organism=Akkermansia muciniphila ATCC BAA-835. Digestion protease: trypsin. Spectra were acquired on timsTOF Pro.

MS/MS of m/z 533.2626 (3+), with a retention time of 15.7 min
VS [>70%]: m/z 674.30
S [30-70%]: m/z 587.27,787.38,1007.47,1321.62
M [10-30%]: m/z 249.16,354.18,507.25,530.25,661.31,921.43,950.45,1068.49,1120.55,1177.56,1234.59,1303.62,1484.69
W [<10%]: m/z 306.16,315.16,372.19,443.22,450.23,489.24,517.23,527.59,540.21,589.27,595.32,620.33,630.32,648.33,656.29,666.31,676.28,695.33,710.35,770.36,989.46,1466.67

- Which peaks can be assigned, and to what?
  306.16: y2, 443.22: y3, 530.25: y4, 587.27: y5, 674.30: y6, 787.38: y7, 950.45: y8, 1007.47: y9, 1120.55: y10, 1177.56: y11, 1234.59: y12, 1321.62: y13, 661.31: y13++, 1484.69: y14, 648.33: b7, 656.29: y6-H2O, 770.36: y7-NH3, 989.46: y9-H2O, 1303.62: y13-H2O, 1466.67: y14-H2O, 630.32: b7-H2O, 249.16: a2, 620.33: a7, 527.59: precursor-NH3+++, 315.16: SGGL internal

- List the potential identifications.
  IYSGGLGYLSGSHMR (99%)

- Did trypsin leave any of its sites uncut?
  Zero.

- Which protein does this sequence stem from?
  Alpha-glucan phosphorylase (Amuc_0235, B2UMC9), residues 39 to 53.

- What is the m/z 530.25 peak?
  m/z 530.25 represents y4, namely the last 4 residues (SHMR), charge 1+.